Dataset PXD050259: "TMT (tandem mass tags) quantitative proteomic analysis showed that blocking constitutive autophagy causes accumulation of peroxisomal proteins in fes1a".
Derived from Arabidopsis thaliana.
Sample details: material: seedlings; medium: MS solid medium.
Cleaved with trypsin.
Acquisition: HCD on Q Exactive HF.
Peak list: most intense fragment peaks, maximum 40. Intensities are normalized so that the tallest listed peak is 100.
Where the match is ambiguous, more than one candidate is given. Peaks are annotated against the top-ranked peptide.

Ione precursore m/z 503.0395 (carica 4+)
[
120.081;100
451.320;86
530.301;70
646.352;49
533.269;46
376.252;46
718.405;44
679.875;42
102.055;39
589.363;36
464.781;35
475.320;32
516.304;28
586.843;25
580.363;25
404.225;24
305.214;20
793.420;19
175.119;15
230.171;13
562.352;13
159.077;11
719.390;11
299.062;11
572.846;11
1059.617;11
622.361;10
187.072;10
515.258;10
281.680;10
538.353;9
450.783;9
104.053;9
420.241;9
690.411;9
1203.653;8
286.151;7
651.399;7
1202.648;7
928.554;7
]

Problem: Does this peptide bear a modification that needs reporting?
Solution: Yes, list a TMTpro tag on the N-terminus and a TMTpro tag on K13.

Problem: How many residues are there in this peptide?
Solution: Number of residues: 13.

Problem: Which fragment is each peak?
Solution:
  102.055 Imm-E
  104.053 Imm-M
  281.680 y2-H2O²⁺
  305.214 cleaved tag
  420.241 b1
  451.320 y1
  464.781 b6²⁺
  530.301 b7²⁺
  562.352 y2-H2O
  580.363 y2
  586.843 b8²⁺
  622.361 b9²⁺
  651.399 y3
  679.875 b10²⁺
  928.554 b6

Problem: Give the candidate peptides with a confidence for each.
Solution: [TMTpro]-DRPAIAMIADAEK[TMTpro]
Probability correct: 0.99
Competing matches: none

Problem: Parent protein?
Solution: Bifunctional L-3-cyanoalanine synthase/cysteine synthase C1, mitochondrial (CYSC1, Q9S757), residues 91 to 103; number of other genes with the same peptide: 1.

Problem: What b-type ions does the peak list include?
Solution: b1, b6, b7, b8, b9 and b10.